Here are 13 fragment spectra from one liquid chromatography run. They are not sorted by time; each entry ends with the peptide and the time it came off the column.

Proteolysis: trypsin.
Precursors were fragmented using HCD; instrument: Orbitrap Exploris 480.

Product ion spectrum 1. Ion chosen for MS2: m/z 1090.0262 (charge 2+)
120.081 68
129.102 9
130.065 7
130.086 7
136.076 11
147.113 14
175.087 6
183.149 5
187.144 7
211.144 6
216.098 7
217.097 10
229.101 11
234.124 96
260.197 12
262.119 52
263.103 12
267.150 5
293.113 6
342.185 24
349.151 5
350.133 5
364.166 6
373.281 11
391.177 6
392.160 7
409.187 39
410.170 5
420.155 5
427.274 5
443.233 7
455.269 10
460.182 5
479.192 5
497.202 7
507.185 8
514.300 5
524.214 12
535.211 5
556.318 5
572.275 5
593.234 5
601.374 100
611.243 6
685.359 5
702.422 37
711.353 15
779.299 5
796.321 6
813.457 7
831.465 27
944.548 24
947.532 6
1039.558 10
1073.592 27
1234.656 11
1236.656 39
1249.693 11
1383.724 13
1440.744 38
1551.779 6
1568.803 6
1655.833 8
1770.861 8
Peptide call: NFFDSQGFYEIETPMLIK [confident]
Assigned peaks: 120.081 [F immonium], 129.102 [y1-H2O], 130.086 [y1-NH3], 136.076 [Y immonium], 147.113 [y1], 216.098 [internal SQ], 229.101 [internal PM], 234.124 [a2], 260.197 [y2], 262.119 [b2], 263.103 [internal FD], 293.113 [internal YE], 342.185 [internal PML], 350.133 [internal FDS], 373.281 [y3], 391.177 [b3-H2O], 392.160 [b3-NH3], 409.187 [b3], 410.170 [internal FFD], 443.233 [internal TPML], 455.269 [internal PMLI], 497.202 [internal FFDS], 507.185 [b4-NH3], 524.214 [b4], 593.234 [b5-H2O], 601.374 [y5], 611.243 [b5], 702.422 [y6], 779.299 [b7-NH3], 796.321 [b7], 813.457 [y7-H2O], 831.465 [y7], 944.548 [y8], 1073.592 [y9], 1236.656 [y10], 1383.724 [y11], 1440.744 [y12], 1551.779 [y13-NH3], 1568.803 [y13], 1655.833 [y14], 1770.861 [y15]
RT (min): 74.7

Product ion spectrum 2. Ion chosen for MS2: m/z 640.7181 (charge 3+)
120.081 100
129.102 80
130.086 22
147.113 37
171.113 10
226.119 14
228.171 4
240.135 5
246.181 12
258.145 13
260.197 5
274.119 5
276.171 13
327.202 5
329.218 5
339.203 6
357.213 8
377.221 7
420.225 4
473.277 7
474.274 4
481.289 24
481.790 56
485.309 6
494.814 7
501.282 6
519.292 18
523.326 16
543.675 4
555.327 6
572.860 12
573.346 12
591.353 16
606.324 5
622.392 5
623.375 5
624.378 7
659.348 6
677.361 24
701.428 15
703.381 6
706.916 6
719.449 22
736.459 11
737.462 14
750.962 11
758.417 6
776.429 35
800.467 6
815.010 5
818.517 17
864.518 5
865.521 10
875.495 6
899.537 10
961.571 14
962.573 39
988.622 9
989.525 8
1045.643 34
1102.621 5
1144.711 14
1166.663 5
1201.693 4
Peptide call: GSFKVSAVVGGLVKTIMVK [confident]
Assigned peaks: 120.081 [F immonium], 129.102 [y1-H2O], 130.086 [y1-NH3], 147.113 [y1], 171.113 [internal AV], 228.171 [y2-H2O], 240.135 [internal VSA-H2O], 246.181 [y2], 258.145 [internal VSA], 274.119 [b3-H2O], 276.171 [internal FK], 327.202 [internal AVVG], 329.218 [internal VKT], 357.213 [internal VSAV], 377.221 [y3], 420.225 [b4], 473.277 [y4-NH3], 474.274 [internal KTIM], 494.814 [y9^2], 501.282 [b5-H2O], 519.292 [b5], 523.326 [y10^2], 543.675 [y16^3], 572.860 [y11^2], 573.346 [y5-H2O], 591.353 [y5], 606.324 [b6], 622.392 [y12^2], 659.348 [b7-H2O], 677.361 [b7], 701.428 [y14^2], 706.916 [b15-H2O^2], 719.449 [y6], 750.962 [y15^2], 758.417 [b8-H2O], 776.429 [b8], 815.010 [y16^2], 818.517 [y7], 875.495 [b9], 988.622 [y9], 1045.643 [y10], 1102.621 [b12], 1144.711 [y11], 1201.693 [b13]
RT (min): 70.6

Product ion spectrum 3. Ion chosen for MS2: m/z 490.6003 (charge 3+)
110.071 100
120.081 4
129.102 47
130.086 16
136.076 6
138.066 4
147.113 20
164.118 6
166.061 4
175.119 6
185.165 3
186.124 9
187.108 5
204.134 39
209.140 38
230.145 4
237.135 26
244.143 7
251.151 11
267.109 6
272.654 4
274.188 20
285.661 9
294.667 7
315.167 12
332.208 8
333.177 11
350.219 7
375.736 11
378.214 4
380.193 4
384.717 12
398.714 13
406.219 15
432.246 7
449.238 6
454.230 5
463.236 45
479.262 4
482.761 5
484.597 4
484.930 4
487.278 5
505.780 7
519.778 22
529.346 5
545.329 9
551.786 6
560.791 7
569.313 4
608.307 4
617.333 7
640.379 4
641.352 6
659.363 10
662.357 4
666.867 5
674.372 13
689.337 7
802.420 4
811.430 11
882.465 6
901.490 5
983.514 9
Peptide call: HVLHTAHELVEGK [confident]
Assigned peaks: 110.071 [H immonium], 129.102 [y1-H2O], 130.086 [y1-NH3], 147.113 [y1], 186.124 [y2-H2O], 187.108 [y2-NH3], 204.134 [y2], 209.140 [a2], 237.135 [b2], 244.143 [b4^2], 251.151 [internal LH], 267.109 [internal HE], 285.661 [b5-H2O^2], 294.667 [b5^2], 315.167 [y3-H2O], 332.208 [b3-H2O], 333.177 [y3], 350.219 [b3], 380.193 [internal HEL], 398.714 [b7^2], 406.219 [y7^2], 432.246 [y4], 454.230 [b8-H2O^2], 463.236 [b8^2], 479.262 [internal HELV], 484.597 [p-H2O^3], 484.930 [p-H2O^3+i], 487.278 [b4], 519.778 [b9^2], 545.329 [y5], 551.786 [y10-H2O^2], 560.791 [y10^2], 569.313 [b10^2], 617.333 [y11^2], 641.352 [b6-H2O], 659.363 [b6], 666.867 [y12^2], 674.372 [y6], 811.430 [y7], 882.465 [y8], 983.514 [y9]
RT (min): 40.6

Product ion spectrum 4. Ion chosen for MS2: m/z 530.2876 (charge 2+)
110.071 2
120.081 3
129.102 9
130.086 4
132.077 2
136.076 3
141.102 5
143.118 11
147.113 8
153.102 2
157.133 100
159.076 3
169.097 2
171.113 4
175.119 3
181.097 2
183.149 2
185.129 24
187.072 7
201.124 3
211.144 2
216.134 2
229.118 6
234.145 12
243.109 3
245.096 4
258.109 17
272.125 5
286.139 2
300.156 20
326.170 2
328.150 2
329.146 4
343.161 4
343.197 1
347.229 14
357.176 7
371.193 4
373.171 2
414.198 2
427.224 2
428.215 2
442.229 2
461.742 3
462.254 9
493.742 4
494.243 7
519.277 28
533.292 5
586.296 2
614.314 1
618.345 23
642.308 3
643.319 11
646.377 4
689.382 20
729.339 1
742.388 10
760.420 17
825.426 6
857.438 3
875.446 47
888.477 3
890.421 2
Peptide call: AIDAAVGDLSK [confident]
Assigned peaks: 129.102 [y1-H2O], 130.086 [y1-NH3], 143.118 [internal AV-CO], 147.113 [y1], 157.133 [a2], 159.076 [internal DA-CO], 171.113 [internal AV], 185.129 [b2], 187.072 [internal DA], 201.124 [internal LS], 216.134 [y2-H2O], 229.118 [internal ID], 234.145 [y2], 258.109 [internal DAA], 272.125 [internal VGD], 286.139 [internal GDL], 300.156 [b3], 343.161 [internal AVGD], 343.197 [a4], 347.229 [y3], 357.176 [internal DAAV], 371.193 [b4], 373.171 [internal GDLS], 442.229 [b5], 462.254 [y4], 519.277 [y5], 618.345 [y6], 689.382 [y7], 760.420 [y8], 857.438 [y9-H2O], 875.446 [y9]
RT (min): 50.8

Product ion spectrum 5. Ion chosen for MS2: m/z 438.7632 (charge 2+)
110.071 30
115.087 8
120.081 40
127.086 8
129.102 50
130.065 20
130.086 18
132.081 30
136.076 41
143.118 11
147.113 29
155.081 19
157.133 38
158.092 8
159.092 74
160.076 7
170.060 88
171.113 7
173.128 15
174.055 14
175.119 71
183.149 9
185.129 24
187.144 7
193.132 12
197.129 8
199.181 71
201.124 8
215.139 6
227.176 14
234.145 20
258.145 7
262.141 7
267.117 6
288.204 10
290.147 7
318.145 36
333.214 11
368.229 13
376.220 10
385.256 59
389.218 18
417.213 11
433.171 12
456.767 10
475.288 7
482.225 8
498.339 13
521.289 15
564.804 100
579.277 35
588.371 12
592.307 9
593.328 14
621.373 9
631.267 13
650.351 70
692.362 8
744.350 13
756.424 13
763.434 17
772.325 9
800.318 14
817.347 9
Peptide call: LLGPYVSK [confident]
Assigned peaks: 129.102 [y1-H2O], 130.086 [y1-NH3], 136.076 [Y immonium], 147.113 [y1], 199.181 [a2], 227.176 [b2], 234.145 [y2], 318.145 [internal GPY], 333.214 [y3], 417.213 [internal GPYV], 593.328 [y5], 650.351 [y6], 763.434 [y7]
RT (min): 50.7

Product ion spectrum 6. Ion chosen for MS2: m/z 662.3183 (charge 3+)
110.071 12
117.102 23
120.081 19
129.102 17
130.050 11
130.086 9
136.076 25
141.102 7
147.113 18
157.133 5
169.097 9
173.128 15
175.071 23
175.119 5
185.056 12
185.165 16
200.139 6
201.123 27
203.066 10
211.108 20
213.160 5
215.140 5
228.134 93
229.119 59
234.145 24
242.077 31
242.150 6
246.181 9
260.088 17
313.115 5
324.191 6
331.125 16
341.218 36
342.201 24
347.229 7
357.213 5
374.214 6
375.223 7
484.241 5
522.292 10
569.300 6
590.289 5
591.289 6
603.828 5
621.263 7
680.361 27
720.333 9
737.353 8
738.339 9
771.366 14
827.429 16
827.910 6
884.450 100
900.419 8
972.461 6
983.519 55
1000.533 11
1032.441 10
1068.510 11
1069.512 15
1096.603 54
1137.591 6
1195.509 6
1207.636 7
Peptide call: DSGAIADSMHYVDLYISK [confident]
Assigned peaks: 110.071 [H immonium], 129.102 [y1-H2O], 130.086 [y1-NH3], 136.076 [Y immonium], 147.113 [y1], 175.071 [a2], 185.056 [b2-H2O], 203.066 [b2], 234.145 [y2], 242.077 [b3-H2O], 242.150 [internal GAI], 260.088 [b3], 313.115 [b4-H2O], 331.125 [b4], 347.229 [y3], 569.300 [y9^2], 771.366 [y13^2], 827.910 [y14^2], 1000.533 [y8], 1137.591 [y9]
Another precursor seems to contribute: VQLVGFGTFEVK (2+), giving 228.134 [b2], 246.181 [y2], 341.218 [b3], 375.223 [y3], 522.292 [y4], 680.361 [y6], 827.429 [y7], 884.450 [y8], 983.519 [y9], 1096.603 [y10]
RT (min): 68.8

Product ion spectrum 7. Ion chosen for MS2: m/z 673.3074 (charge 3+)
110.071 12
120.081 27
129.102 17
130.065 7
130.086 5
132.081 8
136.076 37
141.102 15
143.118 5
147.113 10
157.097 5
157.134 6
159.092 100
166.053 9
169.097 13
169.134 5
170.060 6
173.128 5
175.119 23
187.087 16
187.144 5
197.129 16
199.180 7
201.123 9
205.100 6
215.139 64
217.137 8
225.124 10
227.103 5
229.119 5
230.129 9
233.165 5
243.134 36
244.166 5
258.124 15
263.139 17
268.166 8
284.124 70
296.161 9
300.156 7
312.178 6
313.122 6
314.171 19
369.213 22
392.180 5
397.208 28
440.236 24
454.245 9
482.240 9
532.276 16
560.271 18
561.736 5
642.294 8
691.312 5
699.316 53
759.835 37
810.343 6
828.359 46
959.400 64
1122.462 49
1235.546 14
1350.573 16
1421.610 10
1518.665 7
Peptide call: ELAWPADLYMEGSDQHR [confident]
Assigned peaks: 110.071 [H immonium], 136.076 [Y immonium], 141.102 [internal PA-CO], 159.092 [W immonium], 169.097 [internal PA], 175.119 [y1], 201.123 [internal DL-CO], 215.139 [a2], 225.124 [b2-H2O], 229.119 [internal DL], 230.129 [internal AW-CO], 243.134 [b2], 258.124 [internal AW], 284.124 [internal PAD], 296.161 [b3-H2O], 300.156 [internal ADL], 312.178 [y2], 314.171 [b3], 392.180 [internal DLY], 397.208 [internal PADL], 440.236 [y3], 482.240 [b4-H2O], 560.271 [internal PADLY], 561.736 [y9^2], 642.294 [y5], 691.312 [internal PADLYM], 699.316 [y6], 759.835 [y13^2], 810.343 [y7-H2O], 828.359 [y7], 959.400 [y8], 1122.462 [y9], 1235.546 [y10], 1350.573 [y11], 1421.610 [y12], 1518.665 [y13]
RT (min): 65.0

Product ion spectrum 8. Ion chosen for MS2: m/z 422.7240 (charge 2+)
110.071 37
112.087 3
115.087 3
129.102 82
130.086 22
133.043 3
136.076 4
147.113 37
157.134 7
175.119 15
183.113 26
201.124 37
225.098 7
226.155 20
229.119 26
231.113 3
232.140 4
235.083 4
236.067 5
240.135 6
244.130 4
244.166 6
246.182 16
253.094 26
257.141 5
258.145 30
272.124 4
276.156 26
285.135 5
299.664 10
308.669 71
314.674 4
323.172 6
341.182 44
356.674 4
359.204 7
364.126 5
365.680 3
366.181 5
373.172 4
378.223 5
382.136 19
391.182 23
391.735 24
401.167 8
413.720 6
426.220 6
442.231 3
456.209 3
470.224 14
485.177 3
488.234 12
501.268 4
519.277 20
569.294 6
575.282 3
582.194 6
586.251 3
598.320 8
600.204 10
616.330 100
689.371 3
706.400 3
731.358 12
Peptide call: LDPKDEK [confident]
Assigned peaks: 129.102 [y1-H2O], 130.086 [y1-NH3], 147.113 [y1], 201.124 [a2], 226.155 [internal PK], 229.119 [b2], 244.130 [internal KD], 258.145 [y2-H2O], 276.156 [y2], 299.664 [y5-H2O^2], 308.669 [y5^2], 341.182 [internal DPK], 366.181 [y6^2], 373.172 [y3-H2O], 391.182 [y3], 413.720 [p-H2O^2], 456.209 [internal DPKD], 470.224 [internal PKDE], 501.268 [y4-H2O], 519.277 [y4], 569.294 [b5], 598.320 [y5-H2O], 616.330 [y5], 731.358 [y6]
RT (min): 27.8

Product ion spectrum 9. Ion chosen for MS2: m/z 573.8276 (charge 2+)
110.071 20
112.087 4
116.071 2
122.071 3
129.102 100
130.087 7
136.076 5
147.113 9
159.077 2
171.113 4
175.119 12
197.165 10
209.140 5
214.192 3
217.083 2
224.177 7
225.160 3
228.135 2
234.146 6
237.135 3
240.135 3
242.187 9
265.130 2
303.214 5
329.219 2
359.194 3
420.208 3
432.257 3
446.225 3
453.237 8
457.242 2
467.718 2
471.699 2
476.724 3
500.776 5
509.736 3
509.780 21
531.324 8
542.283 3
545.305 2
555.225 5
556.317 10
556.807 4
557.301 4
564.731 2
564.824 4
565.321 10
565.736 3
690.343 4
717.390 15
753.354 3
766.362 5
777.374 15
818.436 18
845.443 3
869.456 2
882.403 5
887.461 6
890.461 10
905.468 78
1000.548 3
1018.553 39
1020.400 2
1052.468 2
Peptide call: KLSTGEVERK [confident]
Assigned peaks: 112.087 [R-NH3 immonium], 129.102 [y1-H2O], 130.087 [y1-NH3], 147.113 [y1], 159.077 [internal TG], 214.192 [a2], 224.177 [b2-H2O], 225.160 [b2-NH3], 242.187 [b2], 303.214 [y2], 329.219 [b3], 359.194 [internal LSTG], 432.257 [y3], 453.237 [y8^2], 500.776 [b9^2], 509.780 [y9^2], 531.324 [y4], 564.824 [p-H2O^2], 717.390 [y6], 818.436 [y7], 887.461 [y8-H2O], 905.468 [y8], 1000.548 [b9], 1018.553 [y9]
RT (min): 30.1

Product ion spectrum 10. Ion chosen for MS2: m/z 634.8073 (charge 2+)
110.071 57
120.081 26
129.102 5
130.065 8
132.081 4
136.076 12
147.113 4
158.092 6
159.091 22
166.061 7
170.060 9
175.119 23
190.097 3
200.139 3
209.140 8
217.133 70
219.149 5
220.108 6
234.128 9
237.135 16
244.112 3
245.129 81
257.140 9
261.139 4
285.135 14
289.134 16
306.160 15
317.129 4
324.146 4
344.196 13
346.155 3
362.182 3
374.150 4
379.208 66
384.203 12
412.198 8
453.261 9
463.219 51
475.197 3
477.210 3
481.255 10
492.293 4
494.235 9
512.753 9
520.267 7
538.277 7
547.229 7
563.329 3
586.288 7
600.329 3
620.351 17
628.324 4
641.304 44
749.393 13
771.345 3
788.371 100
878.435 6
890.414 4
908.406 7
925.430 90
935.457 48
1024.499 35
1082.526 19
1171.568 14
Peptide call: WFGEEGAGFLR [confident]
Assigned peaks: 120.081 [F immonium], 158.092 [y1-NH3], 159.091 [W immonium], 175.119 [y1], 306.160 [a2], 492.293 [y4], 563.329 [y5], 620.351 [y6], 749.393 [y7], 878.435 [y8], 935.457 [y9], 1082.526 [y10]
RT (min): 65.4

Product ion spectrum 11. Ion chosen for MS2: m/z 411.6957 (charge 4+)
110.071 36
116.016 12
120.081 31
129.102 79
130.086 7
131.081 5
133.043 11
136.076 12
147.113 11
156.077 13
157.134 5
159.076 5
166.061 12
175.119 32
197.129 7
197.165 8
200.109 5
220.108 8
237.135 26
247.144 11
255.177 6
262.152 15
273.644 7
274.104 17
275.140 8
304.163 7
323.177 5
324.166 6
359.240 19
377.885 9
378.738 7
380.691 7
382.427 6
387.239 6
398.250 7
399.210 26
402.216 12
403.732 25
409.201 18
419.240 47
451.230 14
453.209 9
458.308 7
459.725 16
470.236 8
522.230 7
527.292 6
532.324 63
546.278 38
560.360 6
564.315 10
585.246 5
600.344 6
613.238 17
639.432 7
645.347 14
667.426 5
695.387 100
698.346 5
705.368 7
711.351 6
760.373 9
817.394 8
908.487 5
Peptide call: VHSEC[Carbamidomethyl]LTGDVFHSR [confident]
Assigned peaks: 110.071 [H immonium], 120.081 [F immonium], 133.043 [C(cam) immonium], 175.119 [y1], 200.109 [y3^2], 237.135 [b2], 262.152 [y2], 273.644 [y4^2], 274.104 [internal TGD], 323.177 [y5^2], 324.166 [b3], 380.691 [y6^2], 399.210 [y3], 409.201 [y7^2], 453.209 [b4], 459.725 [y8^2], 546.278 [y4], 585.246 [a5], 613.238 [b5], 645.347 [y5], 760.373 [y6], 817.394 [y7]
RT (min): 47.4

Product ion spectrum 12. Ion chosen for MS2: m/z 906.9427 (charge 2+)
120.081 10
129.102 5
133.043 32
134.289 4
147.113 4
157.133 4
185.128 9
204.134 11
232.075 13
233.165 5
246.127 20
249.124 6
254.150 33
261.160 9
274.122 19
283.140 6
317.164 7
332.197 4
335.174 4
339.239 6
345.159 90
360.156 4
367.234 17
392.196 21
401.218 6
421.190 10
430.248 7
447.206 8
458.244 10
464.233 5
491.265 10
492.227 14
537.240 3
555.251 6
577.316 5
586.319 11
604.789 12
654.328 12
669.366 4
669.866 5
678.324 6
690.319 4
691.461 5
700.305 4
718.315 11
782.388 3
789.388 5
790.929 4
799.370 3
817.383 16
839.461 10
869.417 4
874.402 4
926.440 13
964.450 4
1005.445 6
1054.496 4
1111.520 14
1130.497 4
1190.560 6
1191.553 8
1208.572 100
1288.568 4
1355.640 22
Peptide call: IAC[Carbamidomethyl]IFPGQGSQYVGMGK [confident]
Assigned peaks: 120.081 [F immonium], 129.102 [y1-H2O], 133.043 [C(cam) immonium], 147.113 [y1], 157.133 [a2], 185.128 [b2], 204.134 [y2], 232.075 [internal AC[Carbamidomethyl]], 233.165 [internal IF-CO], 246.127 [internal C[Carbamidomethyl]I-CO], 261.160 [internal IF], 274.122 [internal C[Carbamidomethyl]I], 283.140 [internal PGQ], 317.164 [a3], 335.174 [y3], 345.159 [b3], 392.196 [y4], 421.190 [internal C[Carbamidomethyl]IF], 430.248 [a4], 458.244 [b4], 491.265 [y5], 492.227 [internal AC[Carbamidomethyl]IF], 555.251 [internal PGQGSQ], 604.789 [y12^2], 654.328 [y6], 678.324 [y13^2], 782.388 [y7], 869.417 [y8], 926.440 [y9], 1054.496 [y10], 1111.520 [y11], 1190.560 [y12-H2O], 1191.553 [y12-NH3], 1208.572 [y12], 1355.640 [y13]
RT (min): 61.6

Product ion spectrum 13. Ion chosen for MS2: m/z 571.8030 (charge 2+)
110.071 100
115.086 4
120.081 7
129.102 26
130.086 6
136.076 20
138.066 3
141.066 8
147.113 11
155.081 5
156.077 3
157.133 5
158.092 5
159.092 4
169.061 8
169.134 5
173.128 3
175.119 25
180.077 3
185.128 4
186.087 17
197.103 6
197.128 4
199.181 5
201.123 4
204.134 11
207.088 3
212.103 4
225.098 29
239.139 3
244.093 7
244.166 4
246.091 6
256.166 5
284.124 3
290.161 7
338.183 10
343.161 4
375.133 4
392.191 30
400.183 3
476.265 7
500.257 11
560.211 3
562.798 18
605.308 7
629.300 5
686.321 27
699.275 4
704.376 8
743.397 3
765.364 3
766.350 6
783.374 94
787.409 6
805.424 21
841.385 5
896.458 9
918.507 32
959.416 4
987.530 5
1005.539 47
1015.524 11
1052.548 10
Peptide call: HSLTVEAVMR [confident]
Assigned peaks: 110.071 [H immonium], 158.092 [y1-NH3], 173.128 [internal SL-CO], 175.119 [y1], 197.103 [a2], 201.123 [internal SL], 207.088 [b2-H2O], 225.098 [b2], 338.183 [b3], 476.265 [y4], 562.798 [p-H2O^2], 605.308 [y5], 704.376 [y6], 787.409 [y7-H2O], 805.424 [y7], 918.507 [y8], 987.530 [y9-H2O], 1005.539 [y9]
Another precursor seems to contribute: ANMNEVGVIPGETSHR (3+), giving 186.087 [b2], 500.257 [y4], 560.211 [b5], 629.300 [y5], 686.321 [y6], 783.374 [y7], 896.458 [y8], 1052.548 [y10]
RT (min): 49.7